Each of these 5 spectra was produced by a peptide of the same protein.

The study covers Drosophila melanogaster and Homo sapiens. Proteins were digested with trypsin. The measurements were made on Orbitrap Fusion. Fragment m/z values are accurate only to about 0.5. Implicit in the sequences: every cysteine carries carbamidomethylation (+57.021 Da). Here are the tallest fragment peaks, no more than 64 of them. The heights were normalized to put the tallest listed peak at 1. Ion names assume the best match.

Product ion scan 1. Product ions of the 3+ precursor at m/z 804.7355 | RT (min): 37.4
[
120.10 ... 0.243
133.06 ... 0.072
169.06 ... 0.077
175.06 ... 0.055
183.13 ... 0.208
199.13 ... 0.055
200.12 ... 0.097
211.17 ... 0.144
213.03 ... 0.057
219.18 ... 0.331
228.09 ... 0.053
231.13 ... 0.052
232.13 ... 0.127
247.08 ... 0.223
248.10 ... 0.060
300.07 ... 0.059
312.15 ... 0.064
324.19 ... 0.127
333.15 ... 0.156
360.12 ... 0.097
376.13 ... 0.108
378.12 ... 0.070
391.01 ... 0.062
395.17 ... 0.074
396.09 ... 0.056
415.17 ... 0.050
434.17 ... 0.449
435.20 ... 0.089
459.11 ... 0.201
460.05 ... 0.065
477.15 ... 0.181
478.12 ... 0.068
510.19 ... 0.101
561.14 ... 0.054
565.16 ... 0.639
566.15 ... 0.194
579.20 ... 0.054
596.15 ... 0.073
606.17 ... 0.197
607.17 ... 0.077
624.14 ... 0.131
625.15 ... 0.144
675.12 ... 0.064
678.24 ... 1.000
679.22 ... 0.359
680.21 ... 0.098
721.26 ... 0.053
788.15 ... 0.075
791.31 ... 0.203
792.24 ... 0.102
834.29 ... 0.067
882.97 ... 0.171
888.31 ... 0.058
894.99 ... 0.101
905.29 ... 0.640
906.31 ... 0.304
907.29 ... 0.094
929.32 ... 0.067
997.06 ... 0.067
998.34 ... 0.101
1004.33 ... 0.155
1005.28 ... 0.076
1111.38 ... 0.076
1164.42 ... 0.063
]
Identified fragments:
ion	m/z
y1+	175.06
y2+	232.13
y3+	333.15
y4+	434.17
y5+	565.16
y6+	678.24
y7+	791.31
y8+	905.29
y9+	1004.33
y10+	1164.42
y16++	894.99
b2+	247.08
b3+	376.13
b4+	477.15
b5+	624.14
b6+	721.26
b7+	834.29
b11++	625.15
y8-NH3+	888.31
b4-H2O+	459.11
b5-H2O+	606.17
a2+	219.18
y4+ 13C	435.20
b4-H2O+ 13C	460.05
b4+ 13C	478.12
y5+ 13C	566.15
b5-H2O+ 13C	607.17
y6+ 13C	679.22
y7+ 13C	792.24
y8+ 13C	906.31
y9+ 13C	1005.28
ID: FVETFPILADDCVNILMTTGR
Assignment confidence: confident

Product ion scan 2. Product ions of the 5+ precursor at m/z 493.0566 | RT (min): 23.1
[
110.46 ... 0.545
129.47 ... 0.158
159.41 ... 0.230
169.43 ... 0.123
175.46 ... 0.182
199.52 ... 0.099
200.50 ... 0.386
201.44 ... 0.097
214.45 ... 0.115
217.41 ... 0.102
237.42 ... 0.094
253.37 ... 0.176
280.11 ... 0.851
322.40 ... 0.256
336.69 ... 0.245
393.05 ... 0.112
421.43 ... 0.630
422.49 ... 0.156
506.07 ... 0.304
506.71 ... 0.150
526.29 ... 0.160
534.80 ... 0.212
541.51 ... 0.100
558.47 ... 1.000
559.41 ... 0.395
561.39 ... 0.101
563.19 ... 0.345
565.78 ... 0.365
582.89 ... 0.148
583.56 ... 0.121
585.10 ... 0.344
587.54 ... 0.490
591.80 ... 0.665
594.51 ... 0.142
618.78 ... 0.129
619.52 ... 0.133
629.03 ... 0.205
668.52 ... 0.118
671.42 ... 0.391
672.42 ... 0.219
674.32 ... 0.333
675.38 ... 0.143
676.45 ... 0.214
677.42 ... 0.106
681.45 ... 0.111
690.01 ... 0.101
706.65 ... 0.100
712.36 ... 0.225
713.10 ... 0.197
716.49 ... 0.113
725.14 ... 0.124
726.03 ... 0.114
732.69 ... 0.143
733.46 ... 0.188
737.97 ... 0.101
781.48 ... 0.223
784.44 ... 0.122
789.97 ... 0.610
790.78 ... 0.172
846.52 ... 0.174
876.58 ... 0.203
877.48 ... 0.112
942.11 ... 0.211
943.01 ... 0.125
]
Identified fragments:
ion	m/z
y2+	322.40
y3+	421.43
y4+	558.47
y4++	280.11
y5+	671.42
y6+	784.44
y6++	393.05
y14++	876.58
y14+++	585.10
y15++	942.11
y16+++	674.32
b5-H2O+	561.39
y11++ or b17+++	681.45
imm(H)	110.46
y3+ 13C	422.49
y4+ 13C	559.41
y5+ 13C	672.42
ID: VNIDHMHRPFTEAEILHVFR
Assignment confidence: confident

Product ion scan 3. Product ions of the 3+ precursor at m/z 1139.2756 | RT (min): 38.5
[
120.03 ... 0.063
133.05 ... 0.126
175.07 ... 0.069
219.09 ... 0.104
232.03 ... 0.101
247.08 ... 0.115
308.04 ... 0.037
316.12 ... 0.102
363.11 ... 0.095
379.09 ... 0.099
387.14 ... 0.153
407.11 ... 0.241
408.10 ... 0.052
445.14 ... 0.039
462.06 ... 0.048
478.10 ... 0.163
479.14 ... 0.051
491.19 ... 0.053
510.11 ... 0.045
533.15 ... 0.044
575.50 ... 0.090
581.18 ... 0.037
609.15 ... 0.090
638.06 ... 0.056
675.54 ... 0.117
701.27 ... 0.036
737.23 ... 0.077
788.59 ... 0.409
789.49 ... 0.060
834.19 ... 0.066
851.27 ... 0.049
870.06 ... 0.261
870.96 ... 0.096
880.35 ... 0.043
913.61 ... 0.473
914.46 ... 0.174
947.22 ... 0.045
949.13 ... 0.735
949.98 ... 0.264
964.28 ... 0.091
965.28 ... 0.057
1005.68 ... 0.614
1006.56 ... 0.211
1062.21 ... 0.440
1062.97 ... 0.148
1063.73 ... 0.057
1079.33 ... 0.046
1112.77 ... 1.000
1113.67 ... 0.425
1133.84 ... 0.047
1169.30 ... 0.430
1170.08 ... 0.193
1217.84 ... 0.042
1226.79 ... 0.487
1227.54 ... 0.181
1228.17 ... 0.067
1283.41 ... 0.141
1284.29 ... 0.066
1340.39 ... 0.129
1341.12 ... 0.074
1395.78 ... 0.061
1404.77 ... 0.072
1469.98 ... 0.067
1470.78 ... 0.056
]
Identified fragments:
ion	m/z
y1+	175.07
y3+	387.14
y8+	880.35
y10++	575.50
y12++	675.54
y14++	788.59
y15++	870.06
y16++	913.61
y17++	949.13
y18++	1005.68
y19++	1062.21
y20++	1112.77
y21++	1169.30
y22++	1226.79
y23++	1283.41
y24++	1340.39
y26++	1469.98
b2+	247.08
b3+	407.11
b4+	478.10
b5+	609.15
b6+	737.23
b7+	851.27
b8+	964.28
b9+	1079.33
y22-H2O++	1217.84
b7-NH3+	834.19
b8-NH3+	947.22
a2+	219.09
a3+	379.09
a5+	581.18
imm(F)	120.03
b3+ 13C	408.10
b4+ 13C	479.14
b8+ 13C	965.28
ID: VFCAMQNLDITLLASYPEAEIRPVLPSLVR
Assignment confidence: confident

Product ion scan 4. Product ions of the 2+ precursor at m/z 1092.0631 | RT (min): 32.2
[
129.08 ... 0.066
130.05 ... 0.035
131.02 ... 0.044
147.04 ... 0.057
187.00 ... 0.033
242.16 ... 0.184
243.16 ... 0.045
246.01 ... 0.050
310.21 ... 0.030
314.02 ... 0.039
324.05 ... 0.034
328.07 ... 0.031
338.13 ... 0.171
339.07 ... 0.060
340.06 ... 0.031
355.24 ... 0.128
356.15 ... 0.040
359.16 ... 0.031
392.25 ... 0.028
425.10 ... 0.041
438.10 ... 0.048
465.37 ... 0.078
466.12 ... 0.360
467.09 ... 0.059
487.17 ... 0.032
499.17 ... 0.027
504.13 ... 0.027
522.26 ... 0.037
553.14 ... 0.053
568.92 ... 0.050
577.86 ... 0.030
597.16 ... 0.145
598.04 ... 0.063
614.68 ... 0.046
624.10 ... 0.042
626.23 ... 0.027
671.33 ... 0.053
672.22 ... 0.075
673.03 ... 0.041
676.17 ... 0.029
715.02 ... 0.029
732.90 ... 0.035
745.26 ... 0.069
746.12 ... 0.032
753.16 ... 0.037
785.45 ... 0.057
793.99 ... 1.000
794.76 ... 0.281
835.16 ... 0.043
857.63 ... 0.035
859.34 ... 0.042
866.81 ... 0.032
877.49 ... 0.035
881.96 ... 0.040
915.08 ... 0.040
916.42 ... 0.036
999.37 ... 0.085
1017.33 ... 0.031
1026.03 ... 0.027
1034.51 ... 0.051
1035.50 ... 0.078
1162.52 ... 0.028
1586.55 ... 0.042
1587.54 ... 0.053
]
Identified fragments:
ion	m/z
y1+	147.04
y2+	246.01
y3+	359.16
y4+	487.17
y6+	672.22
y7+	835.16
y9+	1034.51
y10+	1162.52
y13++	745.26
y14+	1586.55
y14++	793.99
y15++	859.34
b3+	338.13
b4+	466.12
b5+	597.16
y1-H2O+	129.08
y9-NH3+	1017.33
b6-H2O+	676.17
a3+	310.21
a4+	438.10
b4+ 13C	467.09
b5+ 13C	598.04
y6+ 13C	673.03
ID: (pyro)-QLLQMPPETQAQYGQQLVK
Assignment confidence: confident

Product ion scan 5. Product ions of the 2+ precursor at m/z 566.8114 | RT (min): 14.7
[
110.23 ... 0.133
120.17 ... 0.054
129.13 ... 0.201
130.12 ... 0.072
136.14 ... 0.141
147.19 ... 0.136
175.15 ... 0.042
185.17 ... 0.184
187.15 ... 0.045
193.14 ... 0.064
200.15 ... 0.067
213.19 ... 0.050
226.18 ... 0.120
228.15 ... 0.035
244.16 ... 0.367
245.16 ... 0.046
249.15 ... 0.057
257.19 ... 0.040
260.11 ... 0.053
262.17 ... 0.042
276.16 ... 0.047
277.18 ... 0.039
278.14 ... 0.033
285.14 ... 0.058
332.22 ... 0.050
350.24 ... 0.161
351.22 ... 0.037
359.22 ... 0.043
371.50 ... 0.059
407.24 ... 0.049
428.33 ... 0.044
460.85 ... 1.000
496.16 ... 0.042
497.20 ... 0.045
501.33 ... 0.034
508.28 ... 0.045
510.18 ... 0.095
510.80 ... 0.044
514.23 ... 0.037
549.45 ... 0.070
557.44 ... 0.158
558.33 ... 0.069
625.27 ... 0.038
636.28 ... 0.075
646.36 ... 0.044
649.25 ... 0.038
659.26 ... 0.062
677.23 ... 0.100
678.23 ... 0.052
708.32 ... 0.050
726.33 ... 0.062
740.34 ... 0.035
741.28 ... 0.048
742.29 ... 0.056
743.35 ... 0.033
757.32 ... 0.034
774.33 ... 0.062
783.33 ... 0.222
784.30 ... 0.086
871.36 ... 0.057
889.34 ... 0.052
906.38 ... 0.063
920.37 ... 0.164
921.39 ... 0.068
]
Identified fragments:
ion	m/z
y1+	147.19
y2+	244.16
y3+	407.24
y4+	508.28
y5+	636.28
y6+	783.33
y7+	920.37
y7++	460.85
y8++	510.18
b2+	213.19
b3+	350.24
b4+	497.20
b5+	625.27
b6+	726.33
b7+	889.34
y1-H2O+	129.13
y2-H2O+	226.18
b3-H2O+	332.22
b6-H2O+	708.32
b7-H2O+	871.36
a2+	185.17
imm(F)	120.17
imm(Y)	136.14
b3+ 13C	351.22
y6+ 13C	784.30
y7+ 13C	921.39
ID: LVHFQTYPK
Assignment confidence: confident

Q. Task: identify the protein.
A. Integrator complex subunit 2 (IntS2, Q9VX31, Drosophila melanogaster).

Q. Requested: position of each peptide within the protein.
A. VFCAMQNLDITLLASYPEAEIRPVLPSLVR (12-41), VNIDHMHRPFTEAEILHVFR (561-580), QLLQMPPETQAQYGQQLVK (734-752), LVHFQTYPK (935-943), FVETFPILADDCVNILMTTGR (1031-1051).

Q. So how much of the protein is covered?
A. Residues covered: 99; residues in the protein: 1105; coverage: 9%.